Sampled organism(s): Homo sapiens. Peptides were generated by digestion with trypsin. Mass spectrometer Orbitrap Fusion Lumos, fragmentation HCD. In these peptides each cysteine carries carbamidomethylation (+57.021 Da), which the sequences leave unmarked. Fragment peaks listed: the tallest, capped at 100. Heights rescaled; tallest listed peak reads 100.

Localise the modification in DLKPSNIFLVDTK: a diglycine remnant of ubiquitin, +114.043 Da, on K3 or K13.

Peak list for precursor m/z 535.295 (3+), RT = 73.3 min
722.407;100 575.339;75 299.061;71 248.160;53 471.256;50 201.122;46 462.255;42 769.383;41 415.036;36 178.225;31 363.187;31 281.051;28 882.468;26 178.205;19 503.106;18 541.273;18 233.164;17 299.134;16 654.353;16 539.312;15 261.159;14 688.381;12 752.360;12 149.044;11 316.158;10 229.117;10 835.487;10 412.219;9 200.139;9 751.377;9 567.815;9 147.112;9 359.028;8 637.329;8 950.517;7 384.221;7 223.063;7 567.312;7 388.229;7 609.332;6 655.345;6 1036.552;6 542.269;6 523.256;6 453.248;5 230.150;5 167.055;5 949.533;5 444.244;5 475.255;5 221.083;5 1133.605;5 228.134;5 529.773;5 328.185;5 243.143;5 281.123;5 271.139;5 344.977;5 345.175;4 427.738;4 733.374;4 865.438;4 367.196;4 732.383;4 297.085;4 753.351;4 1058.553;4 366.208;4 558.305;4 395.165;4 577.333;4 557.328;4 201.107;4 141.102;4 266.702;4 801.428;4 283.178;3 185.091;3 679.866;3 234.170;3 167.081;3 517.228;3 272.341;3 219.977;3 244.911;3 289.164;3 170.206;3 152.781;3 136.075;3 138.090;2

y2 at 248.160, y5 at 575.339 and y6 at 722.407 can be explained by K3 but not by K13. Modified at K3: DLK[GG]PSNIFLVDTK.

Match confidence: very strong, 99%
Interpreted peaks:
147.112,y1
248.160,y2
363.187,y3
462.255,y4
575.339,y5
722.407,y6
835.487,y7
949.533,y8
567.312,y10^2
688.381,y11^2
229.117,b2
471.256,b3
655.345,b5
769.383,b6
882.468,b7
230.150,y2-H2O
345.175,y3-H2O
444.244,y4-H2O
557.328,y5-H2O
679.866,y11-NH3^2
453.248,b3-H2O
637.329,b5-H2O
751.377,b6-H2O
752.360,b6-NH3
865.438,b7-NH3
201.122,a2
167.081,PS-H2O internal
185.091,PS internal
200.139,NI-CO internal
228.134,NI internal
233.164,IF-CO internal
261.159,IF internal
281.123,PSN-H2O internal
299.134,PSN internal
328.185,LVD internal
412.219,PSNI internal
475.255,FLVD internal
541.273,K[GG]PSN internal
567.815,y10^2 13C